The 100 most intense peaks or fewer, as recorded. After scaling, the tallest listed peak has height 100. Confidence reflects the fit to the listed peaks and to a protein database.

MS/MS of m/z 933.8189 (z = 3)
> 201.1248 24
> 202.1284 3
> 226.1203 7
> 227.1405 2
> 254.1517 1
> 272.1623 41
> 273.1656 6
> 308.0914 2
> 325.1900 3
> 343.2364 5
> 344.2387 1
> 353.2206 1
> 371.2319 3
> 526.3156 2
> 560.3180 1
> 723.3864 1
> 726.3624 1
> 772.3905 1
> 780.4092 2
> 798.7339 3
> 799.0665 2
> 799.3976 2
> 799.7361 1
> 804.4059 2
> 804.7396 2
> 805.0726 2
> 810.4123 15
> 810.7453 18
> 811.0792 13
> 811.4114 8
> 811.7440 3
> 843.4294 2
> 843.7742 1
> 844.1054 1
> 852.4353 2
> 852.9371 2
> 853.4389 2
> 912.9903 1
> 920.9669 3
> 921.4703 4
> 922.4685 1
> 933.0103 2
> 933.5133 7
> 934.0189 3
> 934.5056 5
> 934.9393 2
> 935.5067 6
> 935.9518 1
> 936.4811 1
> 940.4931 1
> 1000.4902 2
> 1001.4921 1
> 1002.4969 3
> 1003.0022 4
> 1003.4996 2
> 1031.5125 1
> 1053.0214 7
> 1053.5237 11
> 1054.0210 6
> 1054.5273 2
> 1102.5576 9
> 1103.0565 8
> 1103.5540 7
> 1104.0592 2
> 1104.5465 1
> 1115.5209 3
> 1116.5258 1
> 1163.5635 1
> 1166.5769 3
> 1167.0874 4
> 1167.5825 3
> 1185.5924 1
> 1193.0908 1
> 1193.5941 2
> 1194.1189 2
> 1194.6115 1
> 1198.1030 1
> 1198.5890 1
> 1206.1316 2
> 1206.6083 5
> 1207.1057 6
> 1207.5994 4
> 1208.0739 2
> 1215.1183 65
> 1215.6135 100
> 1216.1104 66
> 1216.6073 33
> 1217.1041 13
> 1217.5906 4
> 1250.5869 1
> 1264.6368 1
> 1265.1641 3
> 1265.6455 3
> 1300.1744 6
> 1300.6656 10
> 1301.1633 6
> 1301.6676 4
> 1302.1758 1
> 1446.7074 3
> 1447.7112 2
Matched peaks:
560.3180 → y6
723.3864 → y7 +Y
780.4092 → y8 +G
1000.4902 → y10 +GY
1163.5635 → y11 +Y
1250.5869 → y12 +S
1446.7074 → y14 +PV
852.4353 → y16++ +TR
920.9669 → y17++ +H
1002.4969 → y18++ +Y
1053.0214 → y19++ +T
1102.5576 → y20++ +V
1166.5769 → y21++ +Q
1215.1183 → y22++ +P
1264.6368 → y23++ +V
1300.1744 → y24++ +A
201.1248 → b2 +TV
272.1623 → b3 +A
371.2319 → b4 +V
843.4294 → y16-H2O++
1206.6083 → y22-NH3++
254.1517 → b3-H2O
353.2206 → b4-H2O
343.2364 → a4
226.1203 → int. PQ
325.1900 → int. VPQ
726.3624 → int. PQVTYH
202.1284 → b2 iso1
273.1656 → b3 iso1
344.2387 → a4 iso1
852.9371 → y16++ iso1
853.4389 → y16++ iso2
921.4703 → y17++ iso1
1001.4921 → y10 iso1
1003.0022 → y18++ iso1
1003.4996 → y18++ iso2
1053.5237 → y19++ iso1
1054.0210 → y19++ iso2
1054.5273 → y19++ iso3
1103.0565 → y20++ iso1
1103.5540 → y20++ iso2
1104.0592 → y20++ iso3
1167.0874 → y21++ iso1
1167.5825 → y21++ iso2
1207.1057 → y22-NH3++ iso1
1207.5994 → y22-NH3++ iso2
1215.6135 → y22++ iso1
1216.1104 → y22++ iso2
1216.6073 → y22++ iso3
1300.6656 → y24++ iso1
1301.1633 → y24++ iso2
1301.6676 → y24++ iso3
1447.7112 → y14 iso1
Rank 1: TVAVPQVTYHTRPVSYGYGYGIGGTR
Match probability: 0.99
Modifications: none
Chemical formula: C127H191N35O37
Monoisotopic mass: 2798.4140 Da
Mass error: +7.4 ppm
Matched intensity: 77%
Backbone bonds with an ion: 16 of 25
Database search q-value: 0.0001
Protein: Uncharacterized protein (8025896, B7P7W2)
Residues: 308-333
Protein's organism: Ixodes scapularis
Residues the ladder does not order: T1-V2, T11-R12, P13-V14, G17-Y18, G21-R26

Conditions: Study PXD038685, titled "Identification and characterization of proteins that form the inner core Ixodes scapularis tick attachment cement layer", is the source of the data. Species listed for the study: Ixodes scapularis and Oryctolagus cuniculus. Cleaved with trypsin. Instrument for these spectra: Q Exactive HF.